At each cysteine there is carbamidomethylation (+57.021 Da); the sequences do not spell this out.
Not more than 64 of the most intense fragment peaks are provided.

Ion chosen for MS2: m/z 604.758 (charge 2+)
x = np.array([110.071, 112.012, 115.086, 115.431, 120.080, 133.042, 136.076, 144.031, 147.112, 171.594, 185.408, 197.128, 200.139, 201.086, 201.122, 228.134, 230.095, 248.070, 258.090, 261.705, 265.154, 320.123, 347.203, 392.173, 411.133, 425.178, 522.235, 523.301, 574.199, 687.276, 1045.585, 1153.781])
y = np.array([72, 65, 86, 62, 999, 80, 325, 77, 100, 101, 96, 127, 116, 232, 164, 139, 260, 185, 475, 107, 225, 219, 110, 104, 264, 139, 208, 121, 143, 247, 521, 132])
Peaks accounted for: 265.15 y2+ +FV, 425.18 y3+ +C, 522.24 y4+ +P, 248.07 b2+ +SC, 411.13 b3+ +Y, 574.20 b4+ +Y, 687.28 b5+ +L, 230.10 internal PC-CO, 258.09 internal PC, 120.08 immonium F, 133.04 immonium C(cam), 136.08 immonium Y
Candidate: SCYYLPCFV
ID confidence: very strong, 99%
Chemical formula: C56H77N11O15S2; Explained intensity: 56%; Bond coverage: 6 of 8; Measured neutral mass: 1207.501 Da; Cleavage: one end was not made by the enzyme

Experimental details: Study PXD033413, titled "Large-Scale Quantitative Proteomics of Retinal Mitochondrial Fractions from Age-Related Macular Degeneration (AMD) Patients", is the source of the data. The sample analysed here came from Homo sapiens. Recorded for this sample: material: retinal pigment epithelium, organelle-enriched fraction; clinical group: early AMD (Minnesota Grading System stage 2). Digestion enzyme: trypsin. Acquisition was done on Orbitrap Fusion Lumos.